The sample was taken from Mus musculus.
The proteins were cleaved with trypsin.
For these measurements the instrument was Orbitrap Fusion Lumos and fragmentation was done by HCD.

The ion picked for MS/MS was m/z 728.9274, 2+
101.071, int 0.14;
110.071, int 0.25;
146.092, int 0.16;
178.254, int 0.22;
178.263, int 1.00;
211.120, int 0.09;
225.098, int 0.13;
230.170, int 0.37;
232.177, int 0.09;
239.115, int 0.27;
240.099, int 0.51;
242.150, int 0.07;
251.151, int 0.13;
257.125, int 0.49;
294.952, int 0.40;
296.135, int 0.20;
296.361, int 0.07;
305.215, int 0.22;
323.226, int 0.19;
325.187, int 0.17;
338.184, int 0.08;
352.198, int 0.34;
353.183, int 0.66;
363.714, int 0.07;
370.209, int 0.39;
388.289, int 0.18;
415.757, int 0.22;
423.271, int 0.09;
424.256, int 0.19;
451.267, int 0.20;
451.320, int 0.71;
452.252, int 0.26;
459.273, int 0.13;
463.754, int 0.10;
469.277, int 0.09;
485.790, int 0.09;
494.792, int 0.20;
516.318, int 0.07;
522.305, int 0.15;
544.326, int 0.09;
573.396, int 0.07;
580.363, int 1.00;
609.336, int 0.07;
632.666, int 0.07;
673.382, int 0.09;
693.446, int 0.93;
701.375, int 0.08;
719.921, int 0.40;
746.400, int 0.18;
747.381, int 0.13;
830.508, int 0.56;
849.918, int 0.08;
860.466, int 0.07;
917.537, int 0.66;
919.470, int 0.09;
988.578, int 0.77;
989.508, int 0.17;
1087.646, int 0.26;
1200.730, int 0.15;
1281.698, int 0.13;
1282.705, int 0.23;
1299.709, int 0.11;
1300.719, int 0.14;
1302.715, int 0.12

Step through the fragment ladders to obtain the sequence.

Since the precursor at m/z 728.9274 has charge 2+, its neutral mass is 1455.840 Da.

The y series is read from the C-terminus and starts from water plus a proton (19.018):
y1 451.320: +432.302 = K(+304.21)
y2 580.363: +129.043 = E
y3 693.446: +113.083 = L/I
y4 830.508: +137.062 = H
y5 917.537: +87.029 = S
y6 988.578: +71.041 = A
y7 1087.646: +99.068 = V
y8 1200.730: +113.084 = L/I
Last y ion to MH+: 256.12 = a gap consistent with Q + Q

Series: b; read from: N-terminus; start: a proton (1.007):
b2 257.125: +256.118 = a gap consistent with Q + Q
b3 370.209: +113.084 = L/I
b4 469.277: +99.068 = V

These steps get as far as [256.118 Da]LVASHLEK(tmtpro), leaving the gaps open. Any L could be I.

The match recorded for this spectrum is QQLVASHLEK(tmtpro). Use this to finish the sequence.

- QQ: calculated 256.117, observed 256.118
Its calculated mass is 1455.837 Da, and the precursor gives 1455.840.

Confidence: very high, 99%
Marked peaks:
m/z 101.071: a1
m/z 110.071: immonium H
m/z 225.098: internal-SH
m/z 239.115: b2-H2O
m/z 240.099: b2-NH3
m/z 242.150: internal-QL
m/z 251.151: internal-HL
m/z 257.125: b2
m/z 296.135: internal-ASH
m/z 305.215: whole tag
m/z 338.184: internal-SHL
m/z 352.198: b3-H2O
m/z 353.183: b3-NH3
m/z 370.209: b3
m/z 451.267: b4-H2O
m/z 451.320: y1
m/z 452.252: b4-NH3
m/z 459.273: y5 2+
m/z 469.277: b4
m/z 485.790: y6-H2O 2+
m/z 494.792: y6 2+
m/z 522.305: b5-H2O
m/z 544.326: y7 2+
m/z 580.363: y2
m/z 609.336: b6-H2O
m/z 693.446: y3
m/z 719.921: precursor-H2O 2+
m/z 746.400: b7-H2O
m/z 747.381: b7-NH3
m/z 830.508: y4
m/z 860.466: b8-NH3
m/z 917.537: y5
m/z 988.578: y6
m/z 989.508: b9-NH3
m/z 1087.646: y7
m/z 1200.730: y8